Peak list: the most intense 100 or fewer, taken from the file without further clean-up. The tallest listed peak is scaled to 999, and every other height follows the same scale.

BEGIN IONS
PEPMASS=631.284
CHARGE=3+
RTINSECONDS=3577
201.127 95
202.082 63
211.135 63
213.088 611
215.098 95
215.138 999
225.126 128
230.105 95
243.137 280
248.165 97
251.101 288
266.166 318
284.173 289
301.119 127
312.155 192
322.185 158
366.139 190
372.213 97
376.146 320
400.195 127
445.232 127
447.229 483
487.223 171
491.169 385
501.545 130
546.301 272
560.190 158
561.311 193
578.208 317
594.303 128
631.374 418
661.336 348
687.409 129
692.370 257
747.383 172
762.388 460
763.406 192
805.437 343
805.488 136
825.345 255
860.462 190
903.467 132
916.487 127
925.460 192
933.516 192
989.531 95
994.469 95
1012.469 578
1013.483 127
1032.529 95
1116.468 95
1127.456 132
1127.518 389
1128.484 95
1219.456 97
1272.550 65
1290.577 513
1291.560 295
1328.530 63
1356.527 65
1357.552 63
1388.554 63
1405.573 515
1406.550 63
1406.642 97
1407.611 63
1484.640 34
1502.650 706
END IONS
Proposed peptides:
  ELFPDYDSYTDVYHK, probability 0.99
Chemical formula: C88H118N18O29
Monoisotopic mass: 1890.8312 Da
Explained intensity: 51%
Residues the ladder does not order: E1-L2, H14-K15
Labelled peaks:
m/z 213.088: internal-PD
m/z 215.138: a2
m/z 225.126: b2-18
m/z 243.137: b2
m/z 284.173: y2
m/z 447.229: y3
m/z 546.301: y4
m/z 578.208: internal-PDYDS
m/z 661.336: y5
m/z 762.388: y6
m/z 825.345: y13^2
m/z 925.460: y7
m/z 994.469: y8-18
m/z 1012.469: y8
m/z 1127.518: y9
m/z 1272.550: y10-18
m/z 1290.577: y10
m/z 1328.530: b11-18
m/z 1388.554: y11-17
m/z 1405.573: y11
m/z 1484.640: y12-18
m/z 1502.650: y12

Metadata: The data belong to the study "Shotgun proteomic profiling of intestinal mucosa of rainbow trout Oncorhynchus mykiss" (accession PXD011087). The sample analysed here came from Oncorhynchus mykiss. The enzyme used for digestion was trypsin. What were the spectra measured on? TripleTOF 5600.